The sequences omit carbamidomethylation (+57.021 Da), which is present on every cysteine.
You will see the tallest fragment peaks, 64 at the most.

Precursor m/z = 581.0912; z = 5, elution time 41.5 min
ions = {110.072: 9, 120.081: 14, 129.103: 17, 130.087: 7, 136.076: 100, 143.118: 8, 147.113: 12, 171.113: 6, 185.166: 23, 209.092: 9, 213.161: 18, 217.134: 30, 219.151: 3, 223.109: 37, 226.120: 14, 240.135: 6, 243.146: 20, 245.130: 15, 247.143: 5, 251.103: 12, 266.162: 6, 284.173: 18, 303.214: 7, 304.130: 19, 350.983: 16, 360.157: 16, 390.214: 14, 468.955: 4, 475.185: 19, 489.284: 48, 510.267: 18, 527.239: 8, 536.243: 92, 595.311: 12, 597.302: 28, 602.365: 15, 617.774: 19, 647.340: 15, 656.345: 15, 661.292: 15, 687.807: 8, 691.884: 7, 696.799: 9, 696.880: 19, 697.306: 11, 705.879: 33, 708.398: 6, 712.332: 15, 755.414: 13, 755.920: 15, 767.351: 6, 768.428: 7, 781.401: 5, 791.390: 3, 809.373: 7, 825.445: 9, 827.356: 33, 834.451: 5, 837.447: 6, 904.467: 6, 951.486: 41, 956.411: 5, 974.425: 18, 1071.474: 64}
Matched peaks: 136.076 is immonium Y, 536.243 is y9(2+), 1071.474 is y9, 489.284 is b4, 223.109 is internal-SY-CO, 705.879 is b14(2+), 827.356 is y7, 217.134 is internal-PF-CO, 597.302 is y5, 185.166 is internal-VL-CO, 243.146 is b2, 475.185 is internal-PFDD, 696.880 is b14-H2O(2+), 617.774 is y10(2+), 284.173 is y2, 974.425 is y8, 510.267 is y4, 213.161 is internal-VL, 129.103 is y1-H2O, 360.157 is internal-PFD, 712.332 is y6, 245.130 is internal-PF, 755.920 is b15(2+)+i, 602.365 is b5, 647.340 is b13-H2O(2+), 661.292 is y11(2+), 656.345 is b13(2+), 390.214 is b3, 226.120 is b2-NH3, 120.081 is immonium F, 755.414 is b15(2+), 147.113 is y1, 251.103 is internal-SY, 825.445 is b17-H2O(2+), 110.072 is immonium H, 687.807 is y12-H2O(2+), 527.239 is y9-H2O(2+), 143.118 is internal-VA-CO, 130.087 is y1-NH3, 266.162 is y2-H2O, 171.113 is internal-VA, 956.411 is y8-H2O, 834.451 is b17(2+), 247.143 is internal-FV, 219.151 is internal-FV-CO
Putative IDs:
* NKFVLSGNLHGGSVVASYPFDDSPEHK (prob. 99%)
Modified residues: none; Molecular formula: C130H193N35O41; Theoretical neutral mass: 2900.4093 Da; Source protein: Carboxypeptidase D (CPD, O75976); Residues: 248-274; Species: Homo sapiens; Precursor neutral mass: 2900.420 Da

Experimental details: The material is from Homo sapiens. Enzyme used for proteolysis: trypsin. Fragmented using HCD.